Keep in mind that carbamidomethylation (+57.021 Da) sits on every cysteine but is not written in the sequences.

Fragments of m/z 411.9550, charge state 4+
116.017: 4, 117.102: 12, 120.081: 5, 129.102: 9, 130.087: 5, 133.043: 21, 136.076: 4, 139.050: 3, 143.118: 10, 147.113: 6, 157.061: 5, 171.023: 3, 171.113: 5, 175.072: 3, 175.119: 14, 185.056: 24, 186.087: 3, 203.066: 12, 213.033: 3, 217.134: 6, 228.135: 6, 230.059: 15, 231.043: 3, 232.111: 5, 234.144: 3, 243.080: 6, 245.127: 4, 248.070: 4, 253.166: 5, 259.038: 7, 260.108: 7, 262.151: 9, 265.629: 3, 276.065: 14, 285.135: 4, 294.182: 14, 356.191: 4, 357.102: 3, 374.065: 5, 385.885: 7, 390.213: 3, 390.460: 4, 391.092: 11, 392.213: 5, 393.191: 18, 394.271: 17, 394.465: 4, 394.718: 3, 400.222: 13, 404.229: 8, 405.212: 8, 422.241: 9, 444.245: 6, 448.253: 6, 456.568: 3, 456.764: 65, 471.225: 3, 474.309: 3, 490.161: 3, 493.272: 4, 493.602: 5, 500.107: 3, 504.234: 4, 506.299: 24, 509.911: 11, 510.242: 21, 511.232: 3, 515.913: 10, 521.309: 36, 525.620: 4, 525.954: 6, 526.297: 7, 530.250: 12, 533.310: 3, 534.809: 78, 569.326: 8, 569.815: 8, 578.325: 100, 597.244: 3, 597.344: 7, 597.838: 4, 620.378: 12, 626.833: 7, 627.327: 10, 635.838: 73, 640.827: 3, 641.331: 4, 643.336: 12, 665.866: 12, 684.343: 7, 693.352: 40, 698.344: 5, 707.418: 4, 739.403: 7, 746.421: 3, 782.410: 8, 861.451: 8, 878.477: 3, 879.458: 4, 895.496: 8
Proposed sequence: VCDDSGVIRLHMSR
Reliability: confident
Next best: none
Formula: C66H113N23O22S2
Precursor error: +2.2 ppm
From protein: E3 SUMO-protein ligase ZNF451 (ZNF451, Q9Y4E5)
Residues: 506-519
Taxon: Homo sapiens
Order not shown by the fragments: none
Labelled peaks:
133.043  imm C(cam)
175.072  internal DS-CO
175.119  y1
185.056  internal DS-H2O
203.066  internal DS
232.111  a2
245.127  y2-NH3
248.070  internal CD-CO
260.108  b2
262.151  y2
265.629  y4++
276.065  internal CD
385.885  y10+++
391.092  internal CDD
393.191  y3
400.222  y6++
448.253  y7-NH3++
456.764  y7++
490.161  b4
506.299  y8++
515.913  y13+++
526.297  y9-NH3++
530.250  y4
534.809  y9++
569.815  y10-NH3++
578.325  y10++
626.833  y11-H2O++
627.327  y11-NH3++
635.838  y11++
643.336  y5
684.343  y12-H2O++
693.352  y12++
782.410  y6-NH3
895.496  y7-NH3

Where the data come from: This sample is of Homo sapiens origin. The sample: strain: U2OS; treatment: untreated; time: 0 h; extract: His10-SUMO-2 conjugate purification (denaturing). The proteins underwent trypsin digestion. Fragmented using HCD.